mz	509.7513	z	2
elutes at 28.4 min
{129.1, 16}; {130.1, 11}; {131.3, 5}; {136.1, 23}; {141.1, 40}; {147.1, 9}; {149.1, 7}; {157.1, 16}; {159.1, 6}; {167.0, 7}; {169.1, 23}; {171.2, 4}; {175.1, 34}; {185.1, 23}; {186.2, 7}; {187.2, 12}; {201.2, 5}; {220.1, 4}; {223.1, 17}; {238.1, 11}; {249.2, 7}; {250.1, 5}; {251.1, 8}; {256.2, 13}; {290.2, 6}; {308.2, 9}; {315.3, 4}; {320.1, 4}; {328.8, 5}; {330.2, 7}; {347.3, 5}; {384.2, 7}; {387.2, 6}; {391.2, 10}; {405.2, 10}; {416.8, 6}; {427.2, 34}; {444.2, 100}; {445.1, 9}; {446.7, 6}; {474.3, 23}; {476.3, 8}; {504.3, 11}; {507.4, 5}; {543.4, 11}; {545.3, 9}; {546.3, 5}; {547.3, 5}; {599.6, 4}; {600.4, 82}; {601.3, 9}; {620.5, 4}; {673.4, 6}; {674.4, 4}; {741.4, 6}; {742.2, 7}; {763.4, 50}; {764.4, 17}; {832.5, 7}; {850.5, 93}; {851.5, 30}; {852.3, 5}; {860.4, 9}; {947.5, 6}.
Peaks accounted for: imm Y at 136.1 | a2 at 141.1 | b2 at 169.1 | y1 at 175.1 | b3-18 at 238.1 | b3 at 256.2 | y2 at 290.2 | y3-17 at 330.2 | y3 at 347.3 | a4 at 391.2 | y4 at 444.2 | y4 13C at 445.1 | y9(2+) at 474.3 | b5 at 476.3 | y5 at 543.4 | y6 at 600.4 | y6 13C at 601.3 | y7 at 763.4 | y7 13C at 764.4 | y8-18 at 832.5 | y8 at 850.5 | y8 13C at 851.5 | y9 at 947.5
Top hit: APSYGVPGDR (prob. 99%)
Modified residues: none
Monoisotopic mass: 1017.4880 Da
Matched intensity: 64%
Bond coverage: 9 of 9
Residues whose order the peaks leave open: none

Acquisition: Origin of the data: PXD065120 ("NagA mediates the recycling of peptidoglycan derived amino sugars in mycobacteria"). The analysed material came from Mycolicibacterium smegmatis. Experimental condition: material: whole cells; medium: Middlebrook 7H9; time: mid-exponential phase (OD600 0.8); genotype: wild type. Proteolysis was carried out with trypsin. Note that the instrument was Orbitrap Fusion. Fragments were measured at unit resolution, so match them within 0.5 m/z.